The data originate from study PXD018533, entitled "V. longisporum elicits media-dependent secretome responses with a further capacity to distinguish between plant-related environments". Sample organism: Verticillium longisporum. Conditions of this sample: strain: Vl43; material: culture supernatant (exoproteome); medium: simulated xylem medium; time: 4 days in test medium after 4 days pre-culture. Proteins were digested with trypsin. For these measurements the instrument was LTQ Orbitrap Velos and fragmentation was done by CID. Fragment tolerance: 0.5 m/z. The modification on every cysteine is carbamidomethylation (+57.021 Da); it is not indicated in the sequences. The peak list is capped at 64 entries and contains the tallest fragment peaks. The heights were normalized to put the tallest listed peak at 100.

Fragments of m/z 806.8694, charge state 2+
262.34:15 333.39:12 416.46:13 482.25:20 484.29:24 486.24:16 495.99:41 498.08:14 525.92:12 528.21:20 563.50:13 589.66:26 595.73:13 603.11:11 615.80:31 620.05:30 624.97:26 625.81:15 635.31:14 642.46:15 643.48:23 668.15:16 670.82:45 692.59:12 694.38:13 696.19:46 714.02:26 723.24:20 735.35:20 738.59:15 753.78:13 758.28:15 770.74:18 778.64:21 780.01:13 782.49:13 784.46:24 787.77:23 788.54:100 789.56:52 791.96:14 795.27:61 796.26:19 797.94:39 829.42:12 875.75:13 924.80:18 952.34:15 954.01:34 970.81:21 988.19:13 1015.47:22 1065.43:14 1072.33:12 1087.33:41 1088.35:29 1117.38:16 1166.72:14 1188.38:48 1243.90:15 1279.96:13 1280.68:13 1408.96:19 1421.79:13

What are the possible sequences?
{"GFGYTYEGLEYWK": "99%"}

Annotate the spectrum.
795.27 y6 | 1188.38 y9 | 495.99 y3 | 1087.33 y8 | 797.94 parent-18^2 | 1088.35 y8+i | 796.26 y6+i | 1117.38 b10 | 498.08 a5 | 988.19 b9

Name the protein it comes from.
Tyrosinase like protein (HYQ45_003770, A0A8I2ZUB0), residues 363 to 375; it is shared, with other genes numbering 3.